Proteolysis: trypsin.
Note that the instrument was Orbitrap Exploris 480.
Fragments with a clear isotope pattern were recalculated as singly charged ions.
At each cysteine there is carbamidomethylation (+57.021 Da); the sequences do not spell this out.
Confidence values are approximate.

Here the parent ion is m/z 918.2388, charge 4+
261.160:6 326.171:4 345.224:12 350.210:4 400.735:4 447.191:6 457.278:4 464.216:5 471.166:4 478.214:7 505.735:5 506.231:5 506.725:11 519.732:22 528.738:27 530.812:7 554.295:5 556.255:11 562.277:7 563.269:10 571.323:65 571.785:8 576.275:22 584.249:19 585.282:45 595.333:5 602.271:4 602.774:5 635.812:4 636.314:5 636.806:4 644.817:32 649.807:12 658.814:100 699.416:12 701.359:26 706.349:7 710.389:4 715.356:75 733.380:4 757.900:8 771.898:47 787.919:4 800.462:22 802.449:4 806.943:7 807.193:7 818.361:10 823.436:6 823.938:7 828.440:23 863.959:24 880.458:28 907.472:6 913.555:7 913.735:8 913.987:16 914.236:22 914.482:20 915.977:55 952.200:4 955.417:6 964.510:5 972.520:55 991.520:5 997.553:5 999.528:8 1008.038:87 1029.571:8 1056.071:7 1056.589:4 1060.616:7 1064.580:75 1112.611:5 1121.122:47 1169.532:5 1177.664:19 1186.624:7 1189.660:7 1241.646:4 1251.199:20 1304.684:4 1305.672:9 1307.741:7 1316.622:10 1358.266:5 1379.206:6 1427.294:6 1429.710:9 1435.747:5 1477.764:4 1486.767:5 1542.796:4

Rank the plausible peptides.
ISMDHPHHTLFIILALANANRDEFLTKPEVAR [secure]

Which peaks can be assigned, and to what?
int LF 261.160, int PEV 326.171, y3 345.224, y6++ 350.210, y7++ 400.735, b4 447.191, y8++ 457.278, int SMDH 471.166, b8++ 478.214, b9-H2O++ 519.732, b9++ 528.738, y9++ 530.812, y5-NH3 554.295, a5 556.255, y5 571.323, b10-H2O++ 576.275, b5 584.249, b10++ 585.282, y10++ 595.333, b11-H2O++ 649.807, b11++ 658.814, y6 699.416, b12-H2O++ 706.349, b12++ 715.356, int PHHTLF 733.380, b13++ 771.898, y13++ 787.919, y7 800.462, b7 818.361, y14++ 823.436, y14++ isotope 823.938, b14++ 828.440, b15++ 863.959, y15++ 880.458, y16-NH3++ 907.472, y8 913.555, prec-H2O++++ 913.735, prec-NH3++++ 913.987, prec-NH3++++ isotope 914.236, prec-NH3++++ 2nd isotope 914.482, y16++ 915.977, b8 955.417, y17++ 972.520, y18-NH3++ 999.528, y18++ 1008.038, y27+++ 1029.571, y19-NH3++ 1056.071, y9 1060.616, y19++ 1064.580, y20-NH3++ 1112.611, y20++ 1121.122, y21++ 1177.664, y10 1189.660, y22++ 1251.199, y11 1304.684, b23++ 1305.672, y23++ 1307.741, b11 1316.622, y24++ 1358.266, b24++ 1379.206, b12 1429.710, b25++ 1435.747, b26-NH3++ 1477.764, b13 1542.796

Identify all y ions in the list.
y3, y5, y6, y7, y8, y9, y10, y11, y13, y14, y15, y16, y17, y18, y19, y20, y21, y22, y23, y24 and y27.

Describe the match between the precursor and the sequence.
Referenced to the computed m/z of 918.2385, the error is +0.3 ppm.